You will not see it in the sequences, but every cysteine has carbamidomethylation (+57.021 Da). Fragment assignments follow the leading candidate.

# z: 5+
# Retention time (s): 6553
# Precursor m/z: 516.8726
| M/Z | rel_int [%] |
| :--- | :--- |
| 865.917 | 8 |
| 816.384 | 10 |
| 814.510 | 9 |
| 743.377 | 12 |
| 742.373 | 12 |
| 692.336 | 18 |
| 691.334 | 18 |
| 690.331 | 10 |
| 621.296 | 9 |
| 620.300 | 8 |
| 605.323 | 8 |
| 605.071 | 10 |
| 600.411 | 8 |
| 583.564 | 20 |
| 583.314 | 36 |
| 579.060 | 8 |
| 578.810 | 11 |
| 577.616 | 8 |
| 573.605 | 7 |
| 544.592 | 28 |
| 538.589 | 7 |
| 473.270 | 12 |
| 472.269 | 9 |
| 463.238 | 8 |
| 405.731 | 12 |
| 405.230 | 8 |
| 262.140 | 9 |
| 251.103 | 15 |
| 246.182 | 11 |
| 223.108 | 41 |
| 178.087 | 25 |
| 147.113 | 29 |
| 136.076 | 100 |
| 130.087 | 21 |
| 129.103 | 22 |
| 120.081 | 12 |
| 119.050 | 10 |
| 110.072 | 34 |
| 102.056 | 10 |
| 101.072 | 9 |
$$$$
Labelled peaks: y1 +K 147.113 | y2 +V 246.182 | y5 +IQI 600.411 | y7 +DV 814.510 | y8++ +E 472.269 | y10++ +EH 605.323 | b2 +YS 251.103 | y1-H2O 129.103 | y1-NH3 130.087 | a2 223.108 | Q immonium 101.072 | E immonium 102.056 | H immonium 110.072 | Y immonium 136.076
Proposed peptides:
1. YSPQRVGLTHTMEHEDVIQIVK	0.90
Monoisotopic mass: 2579.3166 Da; Mass error: +3.9 ppm; From protein: Developmentally-regulated GTP-binding protein 2 (DRG2, P55039); Order not fixed by the main ion series: Y1-S2, P3-M12, E13-H14, D16-V17, I18-I20

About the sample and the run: Sample species: Homo sapiens. Experimental condition: method: Q Exactive, LC-MS/MS. The sample was digested using trypsin. Ions fragmented via HCD.